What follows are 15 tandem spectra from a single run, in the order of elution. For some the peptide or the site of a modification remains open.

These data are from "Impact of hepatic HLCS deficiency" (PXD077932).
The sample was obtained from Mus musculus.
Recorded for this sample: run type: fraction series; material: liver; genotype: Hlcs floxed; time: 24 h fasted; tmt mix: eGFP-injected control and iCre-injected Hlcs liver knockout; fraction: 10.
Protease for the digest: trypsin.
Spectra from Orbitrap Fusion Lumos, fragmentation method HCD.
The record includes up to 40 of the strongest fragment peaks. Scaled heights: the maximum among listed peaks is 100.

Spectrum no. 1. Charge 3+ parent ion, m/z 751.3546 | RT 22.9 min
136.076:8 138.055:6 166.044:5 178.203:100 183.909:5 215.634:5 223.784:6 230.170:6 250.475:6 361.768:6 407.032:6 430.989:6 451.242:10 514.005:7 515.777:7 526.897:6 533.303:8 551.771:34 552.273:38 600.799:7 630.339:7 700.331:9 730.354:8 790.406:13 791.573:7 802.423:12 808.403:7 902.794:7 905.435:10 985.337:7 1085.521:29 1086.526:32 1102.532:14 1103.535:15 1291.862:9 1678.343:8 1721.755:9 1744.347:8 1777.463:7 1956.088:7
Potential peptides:
1. [+229.1629]-RDEQAASDPM[+15.9949]DQETAVSR via the M+1 peak - 0.90
Modified residues: a TMT 6/10/11-plex tag on the N-terminus and oxidation on M10
Calculated mass: 2250.0385 Da
Explained intensity: 40%
Taxon: Mus musculus
Precursor neutral mass: 2251.042 Da (M+1 peak)
Stretches of unproven order: R1-E3, Q4-D8, P9-M10, Q12-E13, T14-R18
Fragment annotation:
| m/z | ion |
|---|---|
| 230.170 | tag ion |
| 533.303 | y5 |
| 551.771 | b8(2+) |
| 552.273 | b8(2+) iso1 |
| 630.339 | b3 |
| 790.406 | y7 |
| 905.435 | y8 |
| 1085.521 | y10-64 |
| 1086.526 | y10-64 iso1 |
| 1102.532 | b8 |
| 1103.535 | b8 iso1 |

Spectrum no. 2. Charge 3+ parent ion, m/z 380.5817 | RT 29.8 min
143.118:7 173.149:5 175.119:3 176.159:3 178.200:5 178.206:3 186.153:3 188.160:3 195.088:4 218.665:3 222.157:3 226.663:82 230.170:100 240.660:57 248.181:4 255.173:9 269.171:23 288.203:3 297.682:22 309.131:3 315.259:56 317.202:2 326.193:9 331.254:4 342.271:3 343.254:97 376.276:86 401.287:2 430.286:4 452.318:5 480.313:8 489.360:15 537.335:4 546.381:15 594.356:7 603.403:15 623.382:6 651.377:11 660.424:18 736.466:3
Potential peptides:
1. [+229.1629]-IHGGGLK[+229.1629] - 0.99
Modified residues: a TMT 6/10/11-plex tag on the N-terminus and a TMT 6/10/11-plex tag on K7
Calculated mass: 1138.7228 Da
Explained intensity: 78%
Taxon: Mus musculus
Precursor neutral mass: 1138.723 Da
Stretches of unproven order: none
Fragment annotation:
| m/z | ion |
|---|---|
| 195.088 | internal HG |
| 230.170 | tag ion |
| 240.660 | b2(2+) |
| 269.171 | b3(2+) |
| 297.682 | b4(2+) |
| 309.131 | internal HGGG |
| 315.259 | a1 |
| 326.193 | b5(2+) |
| 343.254 | b1 |
| 376.276 | y1 |
| 452.318 | a2 |
| 480.313 | b2 |
| 489.360 | y2 |
| 537.335 | b3 |
| 546.381 | y3 |
| 594.356 | b4 |
| 603.403 | y4 |
| 623.382 | a5 |
| 651.377 | b5 |
| 660.424 | y5 |

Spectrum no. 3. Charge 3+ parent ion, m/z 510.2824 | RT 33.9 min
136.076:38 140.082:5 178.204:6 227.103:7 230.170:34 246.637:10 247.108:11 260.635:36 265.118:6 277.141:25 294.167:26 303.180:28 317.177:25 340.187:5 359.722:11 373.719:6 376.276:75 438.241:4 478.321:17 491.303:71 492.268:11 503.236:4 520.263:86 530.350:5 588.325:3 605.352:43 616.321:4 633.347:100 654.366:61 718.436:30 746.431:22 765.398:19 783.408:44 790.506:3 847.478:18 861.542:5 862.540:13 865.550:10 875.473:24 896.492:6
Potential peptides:
1. HRPELIEYDK[+229.1629] - 0.99
Modified residues: a TMT 6/10/11-plex tag on K10
Calculated mass: 1527.8248 Da
Explained intensity: 86%
Taxon: Mus musculus
Precursor neutral mass: 1527.825 Da
Stretches of unproven order: H1-R2, P3-E4
Fragment annotation:
| m/z | ion |
|---|---|
| 136.076 | immonium Y |
| 227.103 | internal PE |
| 230.170 | tag ion |
| 260.635 | b4(2+) |
| 277.141 | b2-17 |
| 294.167 | b2 |
| 317.177 | b5(2+) |
| 340.187 | internal PEL |
| 373.719 | b6(2+) |
| 376.276 | y1 |
| 438.241 | b7(2+) |
| 491.303 | y2 |
| 492.268 | a4 |
| 503.236 | b4-17 |
| 520.263 | b4 |
| 605.352 | a5 |
| 616.321 | b5-17 |
| 633.347 | b5 |
| 654.366 | y3 |
| 718.436 | a6 |
| 746.431 | b6 |
| 765.398 | y4-18 |
| 783.408 | y4 |
| 847.478 | a7 |
| 875.473 | b7 |
| 896.492 | y5 |

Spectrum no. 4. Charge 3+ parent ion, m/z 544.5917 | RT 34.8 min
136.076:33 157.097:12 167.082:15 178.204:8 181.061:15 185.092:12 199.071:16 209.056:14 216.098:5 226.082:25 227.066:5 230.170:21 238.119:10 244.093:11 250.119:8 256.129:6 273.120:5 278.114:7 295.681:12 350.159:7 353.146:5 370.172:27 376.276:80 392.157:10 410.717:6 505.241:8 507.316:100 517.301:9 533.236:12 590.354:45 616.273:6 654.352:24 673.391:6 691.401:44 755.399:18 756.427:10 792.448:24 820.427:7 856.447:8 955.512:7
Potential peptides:
1. ENPSANYTTM[+15.9949]MK[+229.1629] - 0.98
Modified residues: oxidation on M10 and a TMT 6/10/11-plex tag on K12
Calculated mass: 1630.7534 Da
Explained intensity: 80%
Taxon: Mus musculus
Precursor neutral mass: 1630.753 Da
Stretches of unproven order: E1-N2, P3-Y7
Fragment annotation:
| m/z | ion |
|---|---|
| 136.076 | immonium Y |
| 157.097 | internal PS-28 |
| 167.082 | internal PS-18 |
| 185.092 | internal PS |
| 216.098 | a2 |
| 226.082 | b2-18 |
| 227.066 | b2-17 |
| 230.170 | tag ion |
| 238.119 | internal PSA-18 |
| 244.093 | b2 |
| 250.119 | internal NY-28 |
| 256.129 | internal PSA |
| 273.120 | internal SAN |
| 278.114 | internal NY |
| 370.172 | internal NPSA |
| 376.276 | y1 |
| 507.316 | y2 |
| 533.236 | internal PSANY |
| 590.354 | y3-64 |
| 654.352 | y3 |
| 691.401 | y4-64 |
| 755.399 | y4 |
| 792.448 | y5-64 |
| 856.447 | y5 |
| 955.512 | y6-64 |

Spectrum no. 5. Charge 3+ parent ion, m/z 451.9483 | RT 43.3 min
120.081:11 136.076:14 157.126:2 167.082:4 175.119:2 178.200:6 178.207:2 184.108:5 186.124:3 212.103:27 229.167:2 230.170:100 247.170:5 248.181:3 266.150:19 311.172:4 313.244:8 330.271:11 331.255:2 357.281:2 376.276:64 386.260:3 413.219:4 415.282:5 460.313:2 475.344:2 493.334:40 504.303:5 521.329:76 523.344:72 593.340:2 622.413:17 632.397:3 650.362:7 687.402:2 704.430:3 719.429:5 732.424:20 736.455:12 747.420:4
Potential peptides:
1. K[+229.1629]YPNVFK[+229.1629] - 0.70
2. [+229.1629]-KYPNVFK[+229.1629] - 0.20
Too few site-determining ions to place the modification firmly.
Taxon: Mus musculus
Precursor neutral mass: 1352.823 Da
Fragment annotation (first sequence):
| m/z | ion |
|---|---|
| 120.081 | immonium F |
| 136.076 | immonium Y |
| 184.108 | internal PN-28 |
| 212.103 | internal PN |
| 230.170 | tag ion |
| 311.172 | internal PNV |
| 330.271 | a1 |
| 376.276 | y1 |
| 493.334 | a2 |
| 504.303 | b2-17 |
| 521.329 | b2 |
| 523.344 | y2 |
| 622.413 | y3 |
| 704.430 | a4 |
| 719.429 | y4-17 |
| 732.424 | b4 |
| 736.455 | y4 |

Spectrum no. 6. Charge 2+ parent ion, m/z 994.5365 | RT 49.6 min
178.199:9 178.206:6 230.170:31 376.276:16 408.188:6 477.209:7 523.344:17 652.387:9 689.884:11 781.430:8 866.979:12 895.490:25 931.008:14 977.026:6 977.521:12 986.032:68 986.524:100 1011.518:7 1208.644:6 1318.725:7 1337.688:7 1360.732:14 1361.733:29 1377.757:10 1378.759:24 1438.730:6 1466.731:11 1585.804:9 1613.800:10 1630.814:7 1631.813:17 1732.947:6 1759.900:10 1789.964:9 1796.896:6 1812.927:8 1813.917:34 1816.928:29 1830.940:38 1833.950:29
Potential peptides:
1. QAGPASVPLRTEEEFK[+229.1629] - 0.90
Modified residues: a TMT 6/10/11-plex tag on K16
Calculated mass: 1987.0577 Da
Explained intensity: 27%
Taxon: Mus musculus
Precursor neutral mass: 1987.058 Da
Stretches of unproven order: Q1-V7, P8-R10, T11-E12
Fragment annotation:
| m/z | ion |
|---|---|
| 230.170 | tag ion |
| 376.276 | y1 |
| 408.188 | b5-17 |
| 523.344 | y2 |
| 652.387 | y3 |
| 781.430 | y4 |
| 986.032 | precursor-17(2+) |
| 1011.518 | y6 |
| 1360.732 | y9-17 |
| 1377.757 | y9 |

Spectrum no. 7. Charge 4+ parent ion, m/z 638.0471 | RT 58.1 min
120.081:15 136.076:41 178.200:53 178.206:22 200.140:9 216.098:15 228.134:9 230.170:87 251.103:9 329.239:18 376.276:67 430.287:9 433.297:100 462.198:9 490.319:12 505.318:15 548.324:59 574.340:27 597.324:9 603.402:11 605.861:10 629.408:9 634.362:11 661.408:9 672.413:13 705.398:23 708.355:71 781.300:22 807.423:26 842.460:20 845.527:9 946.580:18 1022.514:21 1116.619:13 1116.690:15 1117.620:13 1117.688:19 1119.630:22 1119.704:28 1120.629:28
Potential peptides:
1. TGGTYGEDLGADYNLSQVC[+57.0215]DGK[+229.1629] - 0.90
Modified residues: carbamidomethylation on C19 and a TMT 6/10/11-plex tag on K22
Calculated mass: 2548.1591 Da
Explained intensity: 54%
Taxon: Mus musculus
Precursor neutral mass: 2548.159 Da
Stretches of unproven order: T1-G3, T4-D8, L9-L15, S16-Q17
Fragment annotation:
| m/z | ion |
|---|---|
| 136.076 | immonium Y |
| 200.140 | internal NL-28 |
| 216.098 | b3 |
| 228.134 | internal NL |
| 230.170 | tag ion |
| 376.276 | y1 |
| 433.297 | y2 |
| 462.198 | b5-18 |
| 548.324 | y3 |
| 708.355 | y4 |
| 781.300 | b8 |
| 807.423 | y5 |
| 1022.514 | y7 |

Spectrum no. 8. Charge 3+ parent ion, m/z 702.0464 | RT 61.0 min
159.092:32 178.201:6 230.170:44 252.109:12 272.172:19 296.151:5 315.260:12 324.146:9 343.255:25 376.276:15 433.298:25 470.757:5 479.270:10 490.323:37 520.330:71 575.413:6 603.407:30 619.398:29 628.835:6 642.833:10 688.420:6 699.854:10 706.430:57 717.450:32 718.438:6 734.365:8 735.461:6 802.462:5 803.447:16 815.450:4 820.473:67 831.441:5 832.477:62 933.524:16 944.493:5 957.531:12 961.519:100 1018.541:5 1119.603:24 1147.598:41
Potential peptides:
1. [+229.1629]-IFINN[+0.9840]EWHNSVSGK[+229.1629] - 0.90
2. [+229.1629]-IFIN[+0.9840]NEWHNSVSGK[+229.1629] - 0.05
Too few site-determining ions to place the modification firmly.
Modified residues: a TMT 6/10/11-plex tag on the N-terminus, deamidation on N5 and a TMT 6/10/11-plex tag on K14
Calculated mass: 2103.1155 Da
Explained intensity: 94%
Taxon: Mus musculus
Precursor neutral mass: 2103.117 Da
Stretches of unproven order: none
Fragment annotation (first sequence):
| m/z | ion |
|---|---|
| 159.092 | immonium W |
| 230.170 | tag ion |
| 252.109 | internal HN |
| 296.151 | internal WH-28 |
| 315.260 | a1 |
| 324.146 | internal WH |
| 343.255 | b1 |
| 376.276 | y1 |
| 433.298 | y2 |
| 470.757 | y7-17(2+) |
| 479.270 | y7(2+) |
| 490.323 | b2 |
| 520.330 | y3 |
| 575.413 | a3 |
| 603.407 | b3 |
| 619.398 | y4 |
| 642.833 | b8(2+) |
| 688.420 | y5-18 |
| 699.854 | b9(2+) |
| 706.430 | y5 |
| 717.450 | b4 |
| 734.365 | b10-18(2+) |
| 802.462 | y6-18 |
| 803.447 | y6-17 |
| 815.450 | b5-17 |
| 820.473 | y6 |
| 832.477 | b5 |
| 933.524 | a6 |
| 944.493 | b6-17 |
| 957.531 | y7 |
| 961.519 | b6 |
| 1119.603 | a7 |
| 1147.598 | b7 |

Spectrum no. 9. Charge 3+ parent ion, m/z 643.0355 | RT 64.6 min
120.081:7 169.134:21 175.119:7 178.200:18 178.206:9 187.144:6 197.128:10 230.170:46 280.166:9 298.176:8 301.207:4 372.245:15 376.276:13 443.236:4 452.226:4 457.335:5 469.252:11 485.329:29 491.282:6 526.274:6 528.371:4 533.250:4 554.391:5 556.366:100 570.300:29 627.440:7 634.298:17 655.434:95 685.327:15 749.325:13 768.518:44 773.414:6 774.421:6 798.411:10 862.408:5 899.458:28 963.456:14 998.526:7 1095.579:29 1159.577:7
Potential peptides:
1. [+229.1629]-AAIAVLPVTLDTPM[+15.9949]NR - 0.98
Modified residues: a TMT 6/10/11-plex tag on the N-terminus and oxidation on M14
Calculated mass: 1926.0811 Da
Explained intensity: 87%
Taxon: Mus musculus
Precursor neutral mass: 1926.085 Da
Stretches of unproven order: P7-V8, P13-N15
Fragment annotation:
| m/z | ion |
|---|---|
| 169.134 | internal PV-28 |
| 175.119 | y1 |
| 197.128 | internal PV |
| 230.170 | tag ion |
| 280.166 | internal PVT-18 |
| 298.176 | internal PVT |
| 301.207 | b1 |
| 372.245 | b2 |
| 457.335 | a3 |
| 469.252 | y4-64 |
| 485.329 | b3 |
| 528.371 | a4 |
| 533.250 | y4 |
| 556.366 | b4 |
| 570.300 | y5-64 |
| 627.440 | a5 |
| 634.298 | y5 |
| 655.434 | b5 |
| 685.327 | y6-64 |
| 749.325 | y6 |
| 768.518 | b6 |
| 798.411 | y7-64 |
| 862.408 | y7 |
| 899.458 | y8-64 |
| 963.456 | y8 |
| 998.526 | y9-64 |
| 1095.579 | y10-64 |
| 1159.577 | y10 |

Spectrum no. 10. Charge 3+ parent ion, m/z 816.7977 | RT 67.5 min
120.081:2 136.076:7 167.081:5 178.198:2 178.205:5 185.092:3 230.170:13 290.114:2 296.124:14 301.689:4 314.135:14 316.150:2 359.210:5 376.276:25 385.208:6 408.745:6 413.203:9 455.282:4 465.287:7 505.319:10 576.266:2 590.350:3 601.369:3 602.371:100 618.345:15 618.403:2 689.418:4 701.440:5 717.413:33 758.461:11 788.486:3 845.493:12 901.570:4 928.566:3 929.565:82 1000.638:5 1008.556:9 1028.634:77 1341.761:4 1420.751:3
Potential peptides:
1. [+229.1629]-PQYVVLVPSEVYSGVPEK[+229.1629] - 0.99
Modified residues: a TMT 6/10/11-plex tag on the N-terminus and a TMT 6/10/11-plex tag on K18
Calculated mass: 2447.3718 Da
Explained intensity: 91%
Precursor neutral mass: 2447.371 Da
Stretches of unproven order: P1-Q2, V5-L6, P8-E10
Fragment annotation:
| m/z | ion |
|---|---|
| 136.076 | immonium Y |
| 167.081 | internal PS-18 |
| 185.092 | internal PS |
| 230.170 | tag ion |
| 296.124 | internal PSE-18 |
| 301.689 | y3(2+) |
| 314.135 | internal PSE |
| 316.150 | internal SEV |
| 376.276 | y1 |
| 413.203 | internal VPSE |
| 455.282 | b2 |
| 505.319 | y2 |
| 576.266 | internal PSEVY |
| 590.350 | a3 |
| 602.371 | y3 |
| 618.345 | b3 |
| 689.418 | a4 |
| 701.440 | y4 |
| 717.413 | b4 |
| 758.461 | y5 |
| 845.493 | y6 |
| 901.570 | a6 |
| 929.565 | b6 |
| 1000.638 | a7 |
| 1008.556 | y7 |
| 1028.634 | b7 |
| 1341.761 | b10 |
| 1420.751 | y11 |

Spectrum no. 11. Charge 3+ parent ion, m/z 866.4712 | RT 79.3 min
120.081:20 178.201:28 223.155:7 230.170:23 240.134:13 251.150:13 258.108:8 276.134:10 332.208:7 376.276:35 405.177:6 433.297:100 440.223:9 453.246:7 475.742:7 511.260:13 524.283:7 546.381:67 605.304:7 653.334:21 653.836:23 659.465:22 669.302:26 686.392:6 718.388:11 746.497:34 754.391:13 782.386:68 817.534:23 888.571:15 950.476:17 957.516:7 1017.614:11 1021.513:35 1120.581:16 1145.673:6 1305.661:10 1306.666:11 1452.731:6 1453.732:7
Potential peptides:
1. HLVM[+15.9949]GDIPAAVNAFQEAASLLGK[+229.1629] - 0.99
Modified residues: oxidation on M4 and a TMT 6/10/11-plex tag on K23
Calculated mass: 2596.3886 Da
Explained intensity: 96%
Taxon: Mus musculus
Precursor neutral mass: 2596.392 Da
Stretches of unproven order: H1-L2, V3-D6, N12-A13
Fragment annotation:
| m/z | ion |
|---|---|
| 120.081 | immonium F |
| 223.155 | a2 |
| 230.170 | tag ion |
| 240.134 | internal PAA |
| 251.150 | b2 |
| 258.108 | internal QE |
| 276.134 | internal FQ |
| 332.208 | b3-18 |
| 376.276 | y1 |
| 405.177 | internal FQE |
| 433.297 | y2 |
| 440.223 | b8(2+) |
| 453.246 | internal PAAVN |
| 475.742 | b9(2+) |
| 511.260 | b10(2+) |
| 524.283 | internal PAAVNA |
| 546.381 | y3 |
| 605.304 | b6-64 |
| 653.334 | b13(2+) |
| 653.836 | b13(2+) iso1 |
| 659.465 | y4 |
| 669.302 | b6 |
| 718.388 | b7-64 |
| 746.497 | y5 |
| 754.391 | a7 |
| 782.386 | b7 |
| 817.534 | y6 |
| 888.571 | y7 |
| 950.476 | b9 |
| 957.516 | b10-64 |
| 1017.614 | y8 |
| 1021.513 | b10 |
| 1120.581 | b11 |
| 1145.673 | y9 |
| 1305.661 | b13 |
| 1306.666 | b13 iso1 |
| 1452.731 | b14 |
| 1453.732 | b14 iso1 |

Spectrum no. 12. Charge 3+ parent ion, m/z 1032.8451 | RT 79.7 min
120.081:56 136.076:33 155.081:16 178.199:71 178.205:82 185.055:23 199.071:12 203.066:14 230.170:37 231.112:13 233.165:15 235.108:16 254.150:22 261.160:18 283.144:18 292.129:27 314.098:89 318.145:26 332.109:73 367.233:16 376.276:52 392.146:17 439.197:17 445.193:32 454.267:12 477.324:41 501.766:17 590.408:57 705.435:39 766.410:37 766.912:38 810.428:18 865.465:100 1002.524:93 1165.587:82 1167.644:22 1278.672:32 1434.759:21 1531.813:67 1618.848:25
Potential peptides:
1. DSEIFYQFTSFLSPGVIYHC[+57.0215]DLTK[+229.1629] - 0.99
Modified residues: carbamidomethylation on C20 and a TMT 6/10/11-plex tag on K24
Calculated mass: 3095.5153 Da
Explained intensity: 81%
Taxon: Mus musculus
Precursor neutral mass: 3095.513 Da
Stretches of unproven order: D1-S2, F5-L12, G15-V16
Fragment annotation:
| m/z | ion |
|---|---|
| 120.081 | immonium F |
| 136.076 | immonium Y |
| 155.081 | internal PG |
| 185.055 | b2-18 |
| 203.066 | b2 |
| 230.170 | tag ion |
| 233.165 | internal IF-28 |
| 235.108 | internal SF |
| 254.150 | internal PGV |
| 261.160 | internal IF |
| 292.129 | internal YQ |
| 314.098 | b3-18 |
| 332.109 | b3 |
| 367.233 | internal PGVI |
| 376.276 | y1 |
| 439.197 | internal FYQ |
| 445.193 | b4 |
| 477.324 | y2 |
| 501.766 | y6(2+) |
| 590.408 | y3 |
| 705.435 | y4 |
| 766.410 | y11(2+) |
| 766.912 | y11(2+) iso1 |
| 865.465 | y5 |
| 1002.524 | y6 |
| 1165.587 | y7 |
| 1278.672 | y8 |
| 1434.759 | y10 |
| 1531.813 | y11 |
| 1618.848 | y12 |

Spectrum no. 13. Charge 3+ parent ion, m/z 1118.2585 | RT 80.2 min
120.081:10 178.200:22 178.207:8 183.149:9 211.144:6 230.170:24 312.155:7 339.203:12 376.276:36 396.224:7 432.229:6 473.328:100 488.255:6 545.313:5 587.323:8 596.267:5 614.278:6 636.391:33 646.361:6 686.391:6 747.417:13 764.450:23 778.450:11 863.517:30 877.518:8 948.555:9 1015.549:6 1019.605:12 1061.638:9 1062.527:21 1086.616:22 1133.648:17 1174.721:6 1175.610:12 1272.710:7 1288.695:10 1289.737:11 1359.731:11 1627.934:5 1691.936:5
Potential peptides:
1. DTLNTSVATSIAGFFAEPIQGVNGVVQYPK[+229.1629] - 0.90
Modified residues: a TMT 6/10/11-plex tag on K30
Calculated mass: 3351.7554 Da
Explained intensity: 64%
Taxon: Mus musculus
Precursor neutral mass: 3351.754 Da
Stretches of unproven order: D1-E17, P18-Q20, G21-V22, G24-V25
Fragment annotation:
| m/z | ion |
|---|---|
| 120.081 | immonium F |
| 183.149 | internal PI-28 |
| 211.144 | internal PI |
| 230.170 | tag ion |
| 312.155 | b3-18 |
| 339.203 | internal PIQ |
| 376.276 | y1 |
| 396.224 | internal PIQG |
| 473.328 | y2 |
| 614.278 | b6-18 |
| 636.391 | y3 |
| 747.417 | y4-17 |
| 764.450 | y4 |
| 863.517 | y5 |
| 1019.605 | y7 |
| 1133.648 | y8 |
| 1272.710 | y10-17 |
| 1289.737 | y10 |
| 1627.934 | y13 |

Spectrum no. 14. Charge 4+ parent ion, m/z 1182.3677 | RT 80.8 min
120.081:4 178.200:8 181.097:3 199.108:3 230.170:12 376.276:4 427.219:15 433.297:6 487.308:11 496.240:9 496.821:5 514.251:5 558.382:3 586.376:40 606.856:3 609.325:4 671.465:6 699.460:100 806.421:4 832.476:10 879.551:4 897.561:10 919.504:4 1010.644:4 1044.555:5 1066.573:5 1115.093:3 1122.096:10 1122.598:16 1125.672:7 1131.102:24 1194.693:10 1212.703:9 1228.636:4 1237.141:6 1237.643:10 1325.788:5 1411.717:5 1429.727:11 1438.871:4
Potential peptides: not identified
Precursor neutral mass: 4725.442 Da

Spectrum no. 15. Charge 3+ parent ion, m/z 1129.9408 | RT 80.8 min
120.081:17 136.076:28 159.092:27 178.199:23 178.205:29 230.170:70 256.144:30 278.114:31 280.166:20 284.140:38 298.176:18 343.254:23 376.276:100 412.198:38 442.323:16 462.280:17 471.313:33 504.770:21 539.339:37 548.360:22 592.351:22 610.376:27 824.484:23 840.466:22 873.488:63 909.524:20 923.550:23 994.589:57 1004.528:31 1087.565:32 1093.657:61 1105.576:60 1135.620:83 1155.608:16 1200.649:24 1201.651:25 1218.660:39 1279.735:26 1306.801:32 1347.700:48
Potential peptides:
1. [+229.1629]-LVGSTADMTLPWQPVTLPDPEGFLTDK[+229.1629] via the M+1 peak - 0.90
Modified residues: a TMT 6/10/11-plex tag on the N-terminus and a TMT 6/10/11-plex tag on K27
Calculated mass: 3385.7885 Da
Explained intensity: 62%
Taxon: Mus musculus
Precursor neutral mass: 3386.801 Da (M+1 peak)
Stretches of unproven order: G3-D7, P11-L17, P18-D19, P20-E21, G22-L24, T25-D26
Fragment annotation:
| m/z | ion |
|---|---|
| 120.081 | immonium F |
| 159.092 | immonium W |
| 230.170 | tag ion |
| 256.144 | internal PW-28 |
| 280.166 | internal PVT-18 |
| 284.140 | internal PW |
| 298.176 | internal PVT |
| 343.254 | b1 |
| 376.276 | y1 |
| 412.198 | internal PWQ |
| 442.323 | b2 |
| 592.351 | y3 |
| 873.488 | b7 |
| 909.524 | y6 |
| 1004.528 | b8 |
| 1087.565 | b9-18 |
| 1105.576 | b9 |
| 1135.620 | y8 |
| 1200.649 | b10-18 |
| 1201.651 | b10-18 iso1 |
| 1218.660 | b10 |
| 1347.700 | y10 |